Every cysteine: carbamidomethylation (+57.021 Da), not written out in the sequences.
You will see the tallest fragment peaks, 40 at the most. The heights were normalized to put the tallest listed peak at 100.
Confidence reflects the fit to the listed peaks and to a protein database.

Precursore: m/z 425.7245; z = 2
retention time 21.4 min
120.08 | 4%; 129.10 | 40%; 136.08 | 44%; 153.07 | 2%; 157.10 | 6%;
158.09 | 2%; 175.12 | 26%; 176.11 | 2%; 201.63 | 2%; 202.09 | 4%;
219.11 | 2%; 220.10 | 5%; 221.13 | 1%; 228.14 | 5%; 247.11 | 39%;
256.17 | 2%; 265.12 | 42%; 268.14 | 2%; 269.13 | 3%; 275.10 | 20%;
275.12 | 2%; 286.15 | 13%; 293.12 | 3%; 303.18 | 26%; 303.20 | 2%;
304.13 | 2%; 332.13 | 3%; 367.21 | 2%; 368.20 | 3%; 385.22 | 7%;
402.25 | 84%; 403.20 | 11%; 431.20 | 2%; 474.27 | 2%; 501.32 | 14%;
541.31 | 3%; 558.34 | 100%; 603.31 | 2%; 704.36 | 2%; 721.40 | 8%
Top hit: EYGVVQR
Conf.: high
Other candidates: none in contention
Molecular formula: C37H59N11O12 | Theoretical neutral mass: 849.4345 Da | Share of listed intensity explained: 83% | Bond coverage: 6 of 6 | Protein match: (E3-independent) E2 ubiquitin-conjugating enzyme (LOC113508721, A0A7E5X590) | Taxon: Trichoplusia ni
Explained peaks:
175.12  y1 +R
303.18  y2 +Q
402.25  y3 +V
501.32  y4 +V
558.34  y5 +G
721.40  y6 +Y
293.12  b2 +EY
158.09  y1-NH3
286.15  y2-NH3
385.22  y3-NH3
541.31  y5-NH3
275.10  b2-H2O
332.13  b3-H2O
431.20  b4-H2O
265.12  a2
129.10  internal-GV-CO
157.10  internal-GV
228.14  internal-VQ
256.17  internal-GVV
136.08  imm. Y

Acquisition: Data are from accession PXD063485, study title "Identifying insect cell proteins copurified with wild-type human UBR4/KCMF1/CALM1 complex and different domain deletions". The material is from Trichoplusia ni. Sample details: strain: High Five cells; material: purified recombinant human UBR4/KCMF1/CALM1 complex with copurified insect proteins; extract: HisTrap affinity and size-exclusion purification. Enzyme used for proteolysis: trypsin. Fragmentation was carried out by HCD, with Orbitrap Exploris 480 as the instrument.